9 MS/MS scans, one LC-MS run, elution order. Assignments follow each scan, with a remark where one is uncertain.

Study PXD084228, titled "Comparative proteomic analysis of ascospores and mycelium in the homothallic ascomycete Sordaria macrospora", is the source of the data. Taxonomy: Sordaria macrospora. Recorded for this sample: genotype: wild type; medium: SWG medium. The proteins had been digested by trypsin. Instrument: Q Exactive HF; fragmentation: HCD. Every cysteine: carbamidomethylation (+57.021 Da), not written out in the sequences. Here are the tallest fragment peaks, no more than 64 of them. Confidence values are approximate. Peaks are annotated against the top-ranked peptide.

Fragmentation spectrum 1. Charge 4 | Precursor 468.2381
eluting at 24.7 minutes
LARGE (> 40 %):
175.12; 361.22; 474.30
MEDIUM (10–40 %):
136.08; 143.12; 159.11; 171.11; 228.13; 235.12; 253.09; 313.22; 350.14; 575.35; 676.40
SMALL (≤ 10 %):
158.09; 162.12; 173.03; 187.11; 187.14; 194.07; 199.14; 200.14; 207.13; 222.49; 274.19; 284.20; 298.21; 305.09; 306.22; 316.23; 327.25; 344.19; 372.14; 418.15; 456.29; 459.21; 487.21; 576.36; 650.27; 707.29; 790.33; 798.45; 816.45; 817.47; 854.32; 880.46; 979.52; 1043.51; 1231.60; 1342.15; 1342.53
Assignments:
| m/z | ion |
|---|---|
| 175.12 | y1 +R |
| 274.19 | y2 +V |
| 361.22 | y3 +S |
| 474.30 | y4 +L |
| 575.35 | y5 +T |
| 676.40 | y6 +T |
| 880.46 | y8 +GM[Oxidation] |
| 1043.51 | y9 +Y |
| 171.11 | b2 +LG |
| 228.13 | b3 +G |
| 158.09 | y1-NH3 |
| 344.19 | y3-NH3 |
| 456.29 | y4-H2O |
| 816.45 | y8-CH4SO |
| 979.52 | y9-CH4SO |
| 143.12 | a2 |
| 200.14 | a3 |
| 159.11 | internal-SV-CO |
| 187.11 | internal-SV |
| 235.12 | internal-PH |
| 253.09 | internal-HD |
| 350.14 | internal-PHD |
| 487.21 | internal-PHDH |
| 650.27 | internal-PHDHY |
| 707.29 | internal-PHDHYG |
| 136.08 | immonium Y |
Proposed sequence: LGGIPHDHYGM[Oxidation]TTLSVR
P(correct): 99%
Mods: oxidation on M11
Monoisotopic mass: 1868.9203 Da
Precursor error: +1.6 ppm
Share of listed intensity explained: 79%
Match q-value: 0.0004
Protein: NAD-specific glutamate dehydrogenase (SMACR_01896, A0A8S8ZTD9)
Taxon: Sordaria macrospora
Stretches of unproven order: L1-G2, I4-H8, G10-M11

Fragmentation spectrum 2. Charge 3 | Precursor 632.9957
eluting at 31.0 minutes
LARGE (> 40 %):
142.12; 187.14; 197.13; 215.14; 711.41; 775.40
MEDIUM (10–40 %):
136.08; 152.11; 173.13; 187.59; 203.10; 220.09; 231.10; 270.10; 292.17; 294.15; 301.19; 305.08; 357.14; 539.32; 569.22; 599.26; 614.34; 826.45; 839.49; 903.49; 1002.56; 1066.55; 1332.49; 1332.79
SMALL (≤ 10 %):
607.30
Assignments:
| m/z | ion |
|---|---|
| 294.15 | y2 +M[Oxidation]K |
| 775.40 | y7 |
| 903.49 | y8 +K |
| 1066.55 | y9 +Y |
| 215.14 | b2 +LT |
| 711.41 | y7-CH4SO |
| 839.49 | y8-CH4SO |
| 1002.56 | y9-CH4SO |
| 197.13 | b2-H2O |
| 599.26 | b6-H2O |
| 187.14 | a2 |
| 203.10 | internal-TE-CO |
| 231.10 | internal-TE |
| 292.17 | internal-YK |
| 136.08 | immonium Y |
Proposed sequence: LTESDATLYKPALEAM[Oxidation]K
P(correct): 90%
Mods: oxidation on M16
Monoisotopic mass: 1895.9550 Da
Precursor error: +5.4 ppm
Share of listed intensity explained: 63%
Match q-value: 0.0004
Protein: 26S proteasome regulatory subunit RPN1 (SMACR_04798, A0A8S9A7L0)
Taxon: Sordaria macrospora
Stretches of unproven order: L1-T2, E3-L8, P11-A15, M16-K17

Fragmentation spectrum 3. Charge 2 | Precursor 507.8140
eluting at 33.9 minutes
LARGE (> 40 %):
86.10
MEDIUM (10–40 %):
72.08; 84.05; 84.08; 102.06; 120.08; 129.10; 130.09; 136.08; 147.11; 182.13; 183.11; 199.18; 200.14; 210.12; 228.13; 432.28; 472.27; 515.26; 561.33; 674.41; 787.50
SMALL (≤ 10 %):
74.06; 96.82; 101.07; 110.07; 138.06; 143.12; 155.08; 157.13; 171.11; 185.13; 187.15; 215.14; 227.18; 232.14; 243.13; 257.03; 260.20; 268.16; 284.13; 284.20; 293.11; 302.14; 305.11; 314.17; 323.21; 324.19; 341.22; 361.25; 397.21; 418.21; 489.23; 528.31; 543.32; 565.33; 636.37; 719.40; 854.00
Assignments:
| m/z | ion |
|---|---|
| 147.11 | y1 +K |
| 260.20 | y2 +L |
| 361.25 | y3 +T |
| 432.28 | y4 +A |
| 561.33 | y5 +E |
| 674.41 | y6 +L |
| 787.50 | y7 +L |
| 228.13 | b2 +QV |
| 341.22 | b3 +L |
| 129.10 | y1-H2O |
| 130.09 | y1-NH3 |
| 543.32 | y5-H2O |
| 210.12 | b2-H2O |
| 323.21 | b3-H2O |
| 324.19 | b3-NH3 |
| 565.33 | b5-H2O |
| 636.37 | b6-H2O |
| 101.07 | a1 |
| 200.14 | a2 |
| 187.15 | internal-TL-CO |
| 199.18 | internal-LL-CO |
| 215.14 | internal-TL |
| 227.18 | internal-LL |
| 243.13 | internal-LE |
| 284.13 | internal-EAT-H2O |
| 302.14 | internal-EAT |
| 314.17 | internal-LEA |
| 72.08 | immonium V |
| 74.06 | immonium T |
| 84.05 | immonium E-H2O |
| 84.08 | immonium K-NH3 |
| 86.10 | immonium L/I |
| 102.06 | immonium E |
Proposed sequence: QVLLEATLK
P(correct): 99%
Mods: none
Monoisotopic mass: 1013.6121 Da
Precursor error: +1.3 ppm
Share of listed intensity explained: 70%
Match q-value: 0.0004
Protein: Importin N-terminal domain-containing protein (SMACR_03371, A0A8S8ZXC8)
Taxon: Sordaria macrospora
Stretches of unproven order: Q1-V2

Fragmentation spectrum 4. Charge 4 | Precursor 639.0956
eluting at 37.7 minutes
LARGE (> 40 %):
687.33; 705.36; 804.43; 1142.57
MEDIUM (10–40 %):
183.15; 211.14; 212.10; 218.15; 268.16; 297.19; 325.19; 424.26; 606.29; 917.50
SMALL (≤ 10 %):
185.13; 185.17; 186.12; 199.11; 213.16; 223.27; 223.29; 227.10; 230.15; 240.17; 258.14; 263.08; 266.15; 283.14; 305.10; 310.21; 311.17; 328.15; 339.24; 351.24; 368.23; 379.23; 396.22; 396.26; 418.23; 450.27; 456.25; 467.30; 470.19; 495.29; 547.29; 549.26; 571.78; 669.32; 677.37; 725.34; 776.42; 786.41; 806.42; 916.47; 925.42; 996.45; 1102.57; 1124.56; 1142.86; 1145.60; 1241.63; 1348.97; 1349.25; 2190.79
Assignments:
| m/z | ion |
|---|---|
| 218.15 | y2 +AK |
| 418.23 | y4 +AE |
| 687.33 | y7 +PGD |
| 916.47 | y9 +TK |
| 1142.57 | y11 +PE |
| 571.78 | y11^2 |
| 1241.63 | y12 +V |
| 258.14 | b2 +KE |
| 549.26 | b5 +AGY |
| 606.29 | b6 +G |
| 705.36 | b7 +V |
| 804.43 | b8 +V |
| 917.50 | b9 +L |
| 1102.57 | b12 +AGG |
| 669.32 | y7-H2O |
| 1124.56 | y11-H2O |
| 311.17 | b3-H2O |
| 786.41 | b8-H2O |
| 230.15 | a2 |
| 183.15 | internal-PL-CO |
| 185.13 | internal-LA |
| 185.17 | internal-VL-CO |
| 199.11 | internal-PE-CO |
| 211.14 | internal-PL |
| 212.10 | internal-GGP |
| 213.16 | internal-VL |
| 227.10 | internal-PE |
| 268.16 | internal-GPL |
| 283.14 | internal-AGGP |
| 310.21 | internal-PLV |
| 325.19 | internal-GGPL |
| 328.15 | internal-PET |
| 456.25 | internal-PETK |
| 470.19 | internal-PGDAE |
Proposed sequence: KEAGYGVVLAGGPLVPETKPGDAEAK
P(correct): 99%
Mods: none
Monoisotopic mass: 2552.3486 Da
Precursor error: +1.8 ppm
Share of listed intensity explained: 76%
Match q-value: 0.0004
Protein: cysteine--tRNA ligase (SMACR_03362, A0A8S8ZV43)
Taxon: Sordaria macrospora
Stretches of unproven order: K1-E2, A3-Y5, A10-G12, P13-L14, P16-E17, T18-K19, P20-D22, A23-E24, A25-K26

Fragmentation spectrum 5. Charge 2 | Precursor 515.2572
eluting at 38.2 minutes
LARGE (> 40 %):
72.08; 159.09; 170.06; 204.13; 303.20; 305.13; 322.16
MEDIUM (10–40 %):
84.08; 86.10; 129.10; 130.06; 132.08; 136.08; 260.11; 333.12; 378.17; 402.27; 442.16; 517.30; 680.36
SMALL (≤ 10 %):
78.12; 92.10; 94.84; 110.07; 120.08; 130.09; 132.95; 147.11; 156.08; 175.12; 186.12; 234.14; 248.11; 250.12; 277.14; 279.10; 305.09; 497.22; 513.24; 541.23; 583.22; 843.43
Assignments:
| m/z | ion |
|---|---|
| 147.11 | y1 +K |
| 204.13 | y2 +G |
| 303.20 | y3 +V |
| 402.27 | y4 +V |
| 517.30 | y5 +D |
| 680.36 | y6 +Y |
| 843.43 | y7 +Y |
| 129.10 | y1-H2O |
| 130.09 | y1-NH3 |
| 186.12 | y2-H2O |
| 322.16 | a2 |
| 279.10 | internal-YD |
| 378.17 | internal-YDV |
| 442.16 | internal-YYD |
| 541.23 | internal-YYDV |
| 72.08 | immonium V |
| 84.08 | immonium K-NH3 |
| 136.08 | immonium Y |
| 159.09 | immonium W |
Proposed sequence: WYYDVVGK
P(correct): 99%
Mods: none
Monoisotopic mass: 1028.4967 Da
Precursor error: +3.0 ppm
Share of listed intensity explained: 61%
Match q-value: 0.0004
Protein: Acetyl-coenzyme A synthetase (SMACR_04207, A0A8S8ZCQ0)
Taxon: Sordaria macrospora
Stretches of unproven order: none

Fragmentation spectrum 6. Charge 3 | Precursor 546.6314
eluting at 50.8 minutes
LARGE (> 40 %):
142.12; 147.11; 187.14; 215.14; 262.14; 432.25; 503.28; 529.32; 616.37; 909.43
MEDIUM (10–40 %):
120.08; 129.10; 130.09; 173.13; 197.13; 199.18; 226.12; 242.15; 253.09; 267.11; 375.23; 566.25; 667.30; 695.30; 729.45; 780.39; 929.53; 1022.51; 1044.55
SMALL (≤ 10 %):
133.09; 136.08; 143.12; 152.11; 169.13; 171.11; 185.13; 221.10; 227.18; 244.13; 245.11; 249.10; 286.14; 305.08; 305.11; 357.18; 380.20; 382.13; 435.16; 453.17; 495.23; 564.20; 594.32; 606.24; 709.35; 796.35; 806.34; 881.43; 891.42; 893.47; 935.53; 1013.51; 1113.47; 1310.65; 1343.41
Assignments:
| m/z | ion |
|---|---|
| 147.11 | y1 +K |
| 262.14 | y2 +D |
| 375.23 | y3 +L |
| 432.25 | y4 +G |
| 503.28 | y5 +A |
| 616.37 | y6 +L |
| 729.45 | y7 +L |
| 929.53 | y9 +AE |
| 1044.55 | y10 +D |
| 1310.65 | y12 +EH |
| 215.14 | b2 +LT |
| 594.32 | b5 +IEH |
| 709.35 | b6 +D |
| 780.39 | b7 +A |
| 909.43 | b8 +E |
| 1022.51 | b9 +L |
| 129.10 | y1-H2O |
| 130.09 | y1-NH3 |
| 244.13 | y2-H2O |
| 245.11 | y2-NH3 |
| 197.13 | b2-H2O |
| 891.42 | b8-H2O |
| 187.14 | a2 |
| 881.43 | a8 |
| 143.12 | internal-GL-CO |
| 171.11 | internal-GL |
| 185.13 | internal-LA |
| 199.18 | internal-LL-CO |
| 227.18 | internal-LL |
| 242.15 | internal-LAG |
| 249.10 | internal-EH-H2O |
| 253.09 | internal-HD |
| 267.11 | internal-EH |
| 286.14 | internal-GLD |
| 357.18 | internal-AGLD |
| 382.13 | internal-EHD |
| 453.17 | internal-EHDA |
Proposed sequence: LTIEHDAELLAGLDK
P(correct): 99%
Mods: none
Monoisotopic mass: 1636.8672 Da
Precursor error: +3.2 ppm
Share of listed intensity explained: 74%
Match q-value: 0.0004
Protein: FAD/NAD(P)-binding domain-containing protein (SMACR_05687, A0A8S8ZW16)
Taxon: Sordaria macrospora
Stretches of unproven order: L1-T2, E4-H5

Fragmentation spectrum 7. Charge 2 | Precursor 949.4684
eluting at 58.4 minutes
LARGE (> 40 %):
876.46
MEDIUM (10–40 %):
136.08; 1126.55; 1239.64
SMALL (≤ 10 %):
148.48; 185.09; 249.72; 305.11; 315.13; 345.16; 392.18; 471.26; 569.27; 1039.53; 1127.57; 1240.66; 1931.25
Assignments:
| m/z | ion |
|---|---|
| 569.27 | y4 |
| 876.46 | y7 +PPL |
| 1039.53 | y8 +Y |
| 1126.55 | y9 +S |
| 1239.64 | y10 +I |
| 315.13 | b4 |
| 471.26 | internal-YPPL |
| 136.08 | immonium Y |
Proposed sequence: AAGDACIISYPPLYCVK
P(correct): 90%
Mods: only the fixed ones
Monoisotopic mass: 1896.9114 Da
Precursor error: +5.7 ppm
Share of listed intensity explained: 78%
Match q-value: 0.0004
Protein: SPRY domain-containing protein (SMACR_00196, A0A8S9A6K9)
Taxon: Sordaria macrospora
Stretches of unproven order: A1-D4, A5-I7, P11-L13, Y14-K17

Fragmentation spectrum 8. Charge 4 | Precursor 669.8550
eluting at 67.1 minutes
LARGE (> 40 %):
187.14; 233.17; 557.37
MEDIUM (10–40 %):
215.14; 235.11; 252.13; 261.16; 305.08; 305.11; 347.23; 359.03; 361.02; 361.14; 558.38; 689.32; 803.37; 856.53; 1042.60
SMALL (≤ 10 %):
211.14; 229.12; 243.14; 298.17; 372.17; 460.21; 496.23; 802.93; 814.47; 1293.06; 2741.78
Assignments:
| m/z | ion |
|---|---|
| 347.23 | y3 +SLK |
| 557.37 | y5 +PL |
| 856.53 | y7 +WI |
| 1042.60 | y8 +W |
| 261.16 | b2 +FL |
| 233.17 | a2 |
| 211.14 | internal-IP |
| 298.17 | internal-PLS |
| 361.14 | internal-STGD |
| 460.21 | internal-DDKT |
Proposed sequence: FLSTGDVKPEDDKTTWWIPLSLK
P(correct): 60%

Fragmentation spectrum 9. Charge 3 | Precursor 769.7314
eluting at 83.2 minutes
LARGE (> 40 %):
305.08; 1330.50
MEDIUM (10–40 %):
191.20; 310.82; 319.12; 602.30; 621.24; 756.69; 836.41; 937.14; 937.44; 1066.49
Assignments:
| m/z | ion |
|---|---|
| 836.41 | y8 |
| 937.44 | y9 +T |
| 1066.49 | y10 +E |
| 602.30 | b6 |
Proposed sequence: CTGVALSVAVGLLETSFQNAGGR
P(correct): 60%